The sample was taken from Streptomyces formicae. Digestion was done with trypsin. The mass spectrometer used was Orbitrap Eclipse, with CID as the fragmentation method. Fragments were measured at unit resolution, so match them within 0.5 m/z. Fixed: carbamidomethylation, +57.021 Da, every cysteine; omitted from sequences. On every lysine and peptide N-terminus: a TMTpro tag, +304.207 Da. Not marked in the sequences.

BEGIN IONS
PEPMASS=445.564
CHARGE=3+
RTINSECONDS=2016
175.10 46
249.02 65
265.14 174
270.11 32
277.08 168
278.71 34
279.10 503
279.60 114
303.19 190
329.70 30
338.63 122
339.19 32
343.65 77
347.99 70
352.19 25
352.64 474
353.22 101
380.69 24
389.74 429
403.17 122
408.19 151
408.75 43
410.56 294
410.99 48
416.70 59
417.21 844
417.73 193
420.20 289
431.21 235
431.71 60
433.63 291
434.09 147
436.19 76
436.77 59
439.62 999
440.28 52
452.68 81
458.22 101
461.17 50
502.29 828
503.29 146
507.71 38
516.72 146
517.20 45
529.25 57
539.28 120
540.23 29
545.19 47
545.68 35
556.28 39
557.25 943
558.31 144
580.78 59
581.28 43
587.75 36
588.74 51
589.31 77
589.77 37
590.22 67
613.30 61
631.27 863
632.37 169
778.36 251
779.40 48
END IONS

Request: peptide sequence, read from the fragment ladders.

The 3+ precursor at m/z 445.564 corresponds to a neutral mass of 1333.670 Da.

y series (read from the C-terminus; start 19.018, water plus a proton):
y1 175.10: +156.08 = R
y(n) 303.19: +128.09 = a gap, perhaps Q, or A + G
y(n) 431.21: +128.02 = Q
y(n) 502.29: +71.08 = A
y(n) 631.27: +128.98 = E
y(n) 778.36: +147.09 = F
Between the last y ion and the whole peptide (MH+): 556.32 = a gap, perhaps D + H, after taking off the terminal +304.21

Start at 1.007 (a proton) and follow the b series from the N-terminus:
b1 420.20: +419.19 = D with the terminal +304.21
b2 557.25: +137.05 = H

Reading, N- to C-terminus: DHFEAQ[128.09]R (unresolved stretches are given as masses).

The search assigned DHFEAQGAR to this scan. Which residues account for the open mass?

GA accounts for the 128.09 gap (calc. 128.059).
Total: 1333.670 Da calculated, 1333.670 Da from the precursor.

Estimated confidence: 0.99
Ions assigned: 175.10 [y1], 303.19 [y3], 431.21 [y4], 502.29 [y5], 631.27 [y6], 778.36 [y7], 389.74 [y7(2+)], 458.22 [y8(2+)], 420.20 [b1], 557.25 [b2], 279.10 [b2(2+)], 352.64 [b3(2+)], 417.21 [b4(2+)], 452.68 [b5(2+)], 516.72 [b6(2+)], 580.78 [b8(2+)], 613.30 [y6-H2O], 539.28 [b2-H2O], 408.19 [b4-H2O(2+)], 529.25 [a2], 439.62 [prec-H2O(3+)], 503.29 [y5 iso1], 540.23 [b2-H2O iso1], 558.31 [b2 iso1], 632.37 [y6 iso1], 779.40 [y7 iso1]